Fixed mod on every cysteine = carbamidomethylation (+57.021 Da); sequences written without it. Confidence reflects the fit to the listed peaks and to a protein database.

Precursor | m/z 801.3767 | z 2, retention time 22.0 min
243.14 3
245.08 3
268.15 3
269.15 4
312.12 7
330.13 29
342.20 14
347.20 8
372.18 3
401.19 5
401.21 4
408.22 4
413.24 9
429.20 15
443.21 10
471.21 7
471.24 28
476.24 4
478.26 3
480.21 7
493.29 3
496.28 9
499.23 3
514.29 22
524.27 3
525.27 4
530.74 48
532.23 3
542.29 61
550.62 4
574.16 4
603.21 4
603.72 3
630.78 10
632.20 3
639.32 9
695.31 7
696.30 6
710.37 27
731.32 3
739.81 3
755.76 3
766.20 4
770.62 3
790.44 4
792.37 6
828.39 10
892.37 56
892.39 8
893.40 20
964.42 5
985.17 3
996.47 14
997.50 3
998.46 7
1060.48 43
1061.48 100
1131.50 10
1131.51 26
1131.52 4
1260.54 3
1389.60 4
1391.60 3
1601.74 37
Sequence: VIEEAPAPGM(ox)DEATR
Match probability: 99%
Elemental formula: C66H108N18O26S
Calculated mass: 1600.7403 Da
Intensity explained: 54%
Backbone bonds with an ion: 7 of 14
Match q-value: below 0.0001
Protein match: Methylcrotonyl-CoA carboxylase biotin-containing subunit (CCNA_02250, A0A0H3C9X8)
Position in protein: 238-252
Precursor neutral mass: 1600.739 Da
Assigned peaks: {"542.29": "b5", "530.74": "y10^2", "1060.48": "y10", "1601.74": "p", "330.13": "internal EEA", "471.24": "b4", "710.37": "b7", "1131.51": "y11", "514.29": "a5", "342.20": "b3", "996.47": "y10-64", "443.21": "internal IEEA", "630.78": "y12^2", "828.39": "y8-64", "347.20": "y3", "892.39": "y8", "312.12": "internal EEA-18", "792.37": "p-18^2", "1389.60": "y13", "476.24": "y4", "372.18": "internal IEE", "524.27": "b5-18", "1260.54": "y12"}

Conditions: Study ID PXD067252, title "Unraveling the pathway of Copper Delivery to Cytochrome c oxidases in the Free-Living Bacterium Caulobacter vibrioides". Sample source (organism): Caulobacter vibrioides NA1000. Experimental condition: strain: NA1000; material: whole cells. Proteolysis was carried out with trypsin. Spectrometer: timsTOF Pro.